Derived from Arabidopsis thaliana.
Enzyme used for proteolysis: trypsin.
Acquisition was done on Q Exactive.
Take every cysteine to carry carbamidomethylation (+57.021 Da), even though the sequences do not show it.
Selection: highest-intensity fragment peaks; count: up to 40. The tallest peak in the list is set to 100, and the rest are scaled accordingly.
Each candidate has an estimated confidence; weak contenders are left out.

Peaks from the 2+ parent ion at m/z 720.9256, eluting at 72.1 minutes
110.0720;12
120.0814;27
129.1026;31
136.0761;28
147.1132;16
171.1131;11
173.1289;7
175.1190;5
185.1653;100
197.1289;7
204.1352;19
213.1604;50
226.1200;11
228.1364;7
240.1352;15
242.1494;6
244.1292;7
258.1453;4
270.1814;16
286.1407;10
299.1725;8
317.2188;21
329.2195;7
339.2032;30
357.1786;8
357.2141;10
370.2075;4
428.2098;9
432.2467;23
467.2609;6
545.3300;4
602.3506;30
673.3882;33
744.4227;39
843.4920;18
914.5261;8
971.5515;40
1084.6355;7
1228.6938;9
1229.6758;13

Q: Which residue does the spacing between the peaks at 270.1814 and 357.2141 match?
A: Between the peaks lies a gap of 87.0327, matching serine (S), for which the residue mass is 87.0320.

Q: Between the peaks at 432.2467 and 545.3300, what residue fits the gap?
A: gap=113.0833; residue=leucine or isoleucine (L/I); residue mass=113.0841

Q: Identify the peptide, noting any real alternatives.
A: IVGSIGAVAAGLDLGK
Conf.: 99%
Other possibilities: n/a

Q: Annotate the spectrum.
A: 129.10 -> y1-H2O; 147.11 -> y1; 171.11 -> internal-IG; 185.17 -> a2; 204.14 -> y2; 213.16 -> b2; 226.12 -> internal-VGS-H2O; 228.14 -> internal-GAV; 240.14 -> internal-GSI-H2O; 242.15 -> internal-IGA; 244.13 -> internal-VGS; 258.15 -> internal-GSI; 270.18 -> b3; 286.14 -> internal-GLD; 299.17 -> internal-GAVA; 317.22 -> y3; 329.22 -> a4; 339.20 -> b4-H2O; 357.18 -> internal-AGLD; 357.21 -> b4; 432.25 -> y4; 545.33 -> y5; 602.35 -> y6; 673.39 -> y7; 744.42 -> y8; 843.49 -> y9; 914.53 -> y10; 971.55 -> y11; 1084.64 -> y12; 1228.69 -> y14

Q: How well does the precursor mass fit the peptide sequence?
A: With a calculated m/z of 720.9247, the error comes to +1.3 ppm.

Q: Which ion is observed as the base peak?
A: The m/z 185.1653 peak is a2, meaning the first 2 residues (IV), charge 1+, minus CO.

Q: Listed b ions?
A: b2, b3 and b4.

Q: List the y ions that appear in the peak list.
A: y1, y2, y3, y4, y5, y6, y7, y8, y9, y10, y11, y12 and y14.